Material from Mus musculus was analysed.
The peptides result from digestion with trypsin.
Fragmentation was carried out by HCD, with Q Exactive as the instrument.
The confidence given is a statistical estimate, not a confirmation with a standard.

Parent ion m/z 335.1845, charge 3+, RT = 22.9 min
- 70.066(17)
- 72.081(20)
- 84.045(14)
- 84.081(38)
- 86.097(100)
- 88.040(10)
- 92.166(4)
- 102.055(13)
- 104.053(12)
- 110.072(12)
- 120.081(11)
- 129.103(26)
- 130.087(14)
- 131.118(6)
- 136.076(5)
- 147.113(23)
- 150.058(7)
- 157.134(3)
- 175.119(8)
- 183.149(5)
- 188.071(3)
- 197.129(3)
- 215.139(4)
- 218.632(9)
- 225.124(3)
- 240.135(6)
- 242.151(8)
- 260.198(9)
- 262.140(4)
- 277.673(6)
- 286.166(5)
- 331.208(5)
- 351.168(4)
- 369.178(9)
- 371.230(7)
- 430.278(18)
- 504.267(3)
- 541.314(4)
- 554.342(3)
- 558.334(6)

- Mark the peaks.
  147.113 -> y1 +K, 260.198 -> y2 +L, 504.267 -> y4 +ED, 371.230 -> b4, 129.103 -> y1-H2O, 130.087 -> y1-NH3, 240.135 -> b3-H2O, 84.045 -> imm. E-H2O, 84.081 -> imm. K-NH3, 86.097 -> imm. L/I, 88.040 -> imm. D, 102.055 -> imm. E

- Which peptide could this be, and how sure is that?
  ISGLEEDLK [high, 98%]

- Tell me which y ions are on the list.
  y1, y2 and y4.

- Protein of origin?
  Rho-associated protein kinase 2 (Rock2, P70336), residues 648 to 656.

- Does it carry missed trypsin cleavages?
  Missed sites: 0.

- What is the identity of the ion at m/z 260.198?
  m/z: 260.198 | Ion: y2 | Description: the last 2 residues (LK), charge 1+